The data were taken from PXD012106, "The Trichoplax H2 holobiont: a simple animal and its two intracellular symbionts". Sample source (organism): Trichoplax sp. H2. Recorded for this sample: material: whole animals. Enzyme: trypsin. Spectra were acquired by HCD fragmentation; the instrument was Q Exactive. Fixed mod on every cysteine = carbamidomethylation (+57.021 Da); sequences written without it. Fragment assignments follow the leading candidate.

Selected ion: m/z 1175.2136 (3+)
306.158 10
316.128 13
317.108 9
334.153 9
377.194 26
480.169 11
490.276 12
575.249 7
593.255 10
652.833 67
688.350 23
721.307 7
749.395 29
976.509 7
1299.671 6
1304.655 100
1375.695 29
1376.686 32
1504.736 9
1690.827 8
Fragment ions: 306.158 = y2 +MR; 377.194 = y3 +A; 490.276 = y4 +I; 749.395 = y7 +TSA; 1304.655 = y13; 652.833 = y13²⁺; 1375.695 = y14 +A; 688.350 = y14²⁺; 1504.736 = y15 +E; 1690.827 = y16 +W; 317.108 = b3 +DSN; 480.169 = b4 +Y; 593.255 = b5 +L; 721.307 = b6 +Q; 575.249 = b5-H2O; 316.128 = int(WE); 334.153 = int(FW)
Leading candidate: DSNYLQSTSGDYELLFWEAPSGSQVTSAIAMR
Confidence in the match: strong, 90%
Could also be: none close
Modified residues: none
Formula: C154H231N39O54S
Error: -1.7 ppm
Explained intensity: 89%